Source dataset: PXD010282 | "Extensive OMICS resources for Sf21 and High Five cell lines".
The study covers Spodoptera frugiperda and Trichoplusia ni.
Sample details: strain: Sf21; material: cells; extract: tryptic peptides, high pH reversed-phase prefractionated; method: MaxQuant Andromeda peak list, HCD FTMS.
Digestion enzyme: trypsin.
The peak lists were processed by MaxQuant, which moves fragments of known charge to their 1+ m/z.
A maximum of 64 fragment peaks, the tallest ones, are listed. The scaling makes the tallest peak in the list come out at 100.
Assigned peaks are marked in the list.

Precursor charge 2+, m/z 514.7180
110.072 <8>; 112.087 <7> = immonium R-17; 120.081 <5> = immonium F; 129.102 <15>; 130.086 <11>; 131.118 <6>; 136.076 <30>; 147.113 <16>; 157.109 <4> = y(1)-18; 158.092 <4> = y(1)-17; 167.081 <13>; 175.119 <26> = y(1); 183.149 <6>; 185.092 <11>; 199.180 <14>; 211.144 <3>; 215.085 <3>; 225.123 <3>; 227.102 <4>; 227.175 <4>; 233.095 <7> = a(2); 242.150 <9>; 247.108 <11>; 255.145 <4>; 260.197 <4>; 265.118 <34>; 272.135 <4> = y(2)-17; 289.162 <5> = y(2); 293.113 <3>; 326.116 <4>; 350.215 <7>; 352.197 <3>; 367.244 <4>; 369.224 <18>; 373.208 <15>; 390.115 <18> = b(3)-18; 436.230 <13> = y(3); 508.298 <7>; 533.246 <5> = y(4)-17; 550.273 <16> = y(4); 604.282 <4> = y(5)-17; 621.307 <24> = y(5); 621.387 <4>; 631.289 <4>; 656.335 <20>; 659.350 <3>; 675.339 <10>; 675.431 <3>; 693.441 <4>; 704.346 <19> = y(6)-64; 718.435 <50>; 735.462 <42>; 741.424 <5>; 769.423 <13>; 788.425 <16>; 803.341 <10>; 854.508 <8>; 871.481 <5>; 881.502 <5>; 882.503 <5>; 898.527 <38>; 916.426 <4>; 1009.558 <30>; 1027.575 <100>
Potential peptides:
1. EMM(ox)ANFNR (very likely, 90%)
2. EM(ox)MANFNR (long shot, 5%)
Elemental formula: C41H65N13O14S2; Calculated mass: 1027.4215 Da; Precursor mass error: -0.1 ppm; From protein: MICOS complex subunit MIC60 (LOC118270324, A0A9R0D698); Protein positions: 468-475; Taxon: Spodoptera frugiperda; Precursor neutral mass: 1027.421 Da